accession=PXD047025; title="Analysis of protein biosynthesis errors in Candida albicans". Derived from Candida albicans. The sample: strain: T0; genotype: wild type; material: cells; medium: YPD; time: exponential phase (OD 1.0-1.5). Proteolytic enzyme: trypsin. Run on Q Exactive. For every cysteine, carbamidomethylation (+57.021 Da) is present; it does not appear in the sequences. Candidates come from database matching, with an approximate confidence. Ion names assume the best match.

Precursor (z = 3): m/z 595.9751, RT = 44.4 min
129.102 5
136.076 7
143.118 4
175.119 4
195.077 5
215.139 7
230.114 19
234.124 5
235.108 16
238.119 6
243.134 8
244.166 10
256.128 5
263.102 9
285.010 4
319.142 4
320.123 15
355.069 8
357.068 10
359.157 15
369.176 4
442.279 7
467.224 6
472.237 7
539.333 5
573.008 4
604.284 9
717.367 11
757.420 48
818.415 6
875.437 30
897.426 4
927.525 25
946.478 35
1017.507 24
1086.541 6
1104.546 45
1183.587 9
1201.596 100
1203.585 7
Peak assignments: 175.119 = y1 +R, 467.224 = y3 +YE, 604.284 = y4 +H, 717.367 = y5 +L, 818.415 = y6 +T, 875.437 = y7 +G, 946.478 = y8 +A, 1017.507 = y9 +A, 1104.546 = y10 +S, 1201.596 = y11 +P, 230.114 = b2 +TQ, 359.157 = b3 +E, 472.237 = b4 +L, 1086.541 = y10-H2O, 1183.587 = y11-H2O, 215.139 = internal TL, 238.119 = internal PSA-H2O, 243.134 = internal EL, 256.128 = internal PSA, 136.076 = imm. Y
Candidates:
  TQELIPSAAGTLHYER, confident, 99%
Chemical formula: C78H124N22O26
Mass error: -1.3 ppm
Share of listed intensity explained: 64%
Cleavages seen: 13 of 15
Order taken from the database: T1-Q2, Y14-E15